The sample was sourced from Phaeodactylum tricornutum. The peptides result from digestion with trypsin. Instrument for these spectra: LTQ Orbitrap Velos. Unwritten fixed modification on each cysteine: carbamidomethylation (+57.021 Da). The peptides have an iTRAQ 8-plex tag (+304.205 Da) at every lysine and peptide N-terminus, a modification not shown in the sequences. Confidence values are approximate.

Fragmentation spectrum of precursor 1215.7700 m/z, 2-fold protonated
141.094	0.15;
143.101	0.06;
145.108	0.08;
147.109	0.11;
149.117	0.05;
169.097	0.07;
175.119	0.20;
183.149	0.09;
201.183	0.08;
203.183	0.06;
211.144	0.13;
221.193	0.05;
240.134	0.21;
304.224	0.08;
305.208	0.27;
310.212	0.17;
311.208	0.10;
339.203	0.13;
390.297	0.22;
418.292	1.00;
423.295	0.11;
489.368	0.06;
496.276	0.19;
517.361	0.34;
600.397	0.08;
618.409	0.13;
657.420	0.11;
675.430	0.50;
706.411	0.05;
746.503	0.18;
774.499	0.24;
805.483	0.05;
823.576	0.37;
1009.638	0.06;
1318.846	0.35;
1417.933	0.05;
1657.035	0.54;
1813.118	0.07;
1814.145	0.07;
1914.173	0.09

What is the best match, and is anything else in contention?
IVTGVPAAVPIVGEPLVLILR
Confidence: 0.99

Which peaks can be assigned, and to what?
* 169.097 = internal PA
* 175.119 = y1
* 183.149 = internal PI-CO
* 211.144 = internal PI
* 240.134 = internal PAA
* 310.212 = internal VPI
* 339.203 = internal VPAA
* 390.297 = a1
* 418.292 = b1
* 423.295 = internal PLVL
* 489.368 = a2
* 496.276 = internal PIVGE
* 517.361 = b2
* 600.397 = b3-H2O
* 618.409 = b3
* 657.420 = b4-H2O
* 675.430 = b4
* 746.503 = a5
* 774.499 = b5
* 823.576 = y7
* 1009.638 = y9
* 1318.846 = y12
* 1417.933 = y13
* 1657.035 = y16
* 1813.118 = y18
* 1914.173 = y19

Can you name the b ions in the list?
b1, b2, b3, b4 and b5.